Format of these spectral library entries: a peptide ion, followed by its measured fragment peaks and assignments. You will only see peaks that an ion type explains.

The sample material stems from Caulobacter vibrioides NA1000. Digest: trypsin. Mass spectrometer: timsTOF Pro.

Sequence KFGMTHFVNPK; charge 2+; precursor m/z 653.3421
226.152	40	y2-H2O
244.165	61	y2
333.192	23	b3
358.211	43	y3
457.275	45	y4
515.762	31	y9^2
523.250	32	b9-NH3^2
548.251	33	b5-NH3
589.293	52	y10^2
604.341	60	y5
684.332	33	b6-H2O
702.339	102	b6
741.404	62	y6
849.399	51	b7
948.474	81	b8
1030.515	130	y9
1062.514	112	b9
1177.576	57	y10
1305.676	999	p
Reliability: firm

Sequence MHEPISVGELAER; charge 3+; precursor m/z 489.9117
269.108	111	b2
304.160	266	y2
398.147	937	b3
488.284	652	y4
495.198	78	b4
608.286	606	b5
617.329	229	y5
657.318	114	y6-NH3
674.349	999	y6
677.301	199	b6-H2O
695.315	91	b6
773.407	86	y7
860.447	181	y8
Reliability: firm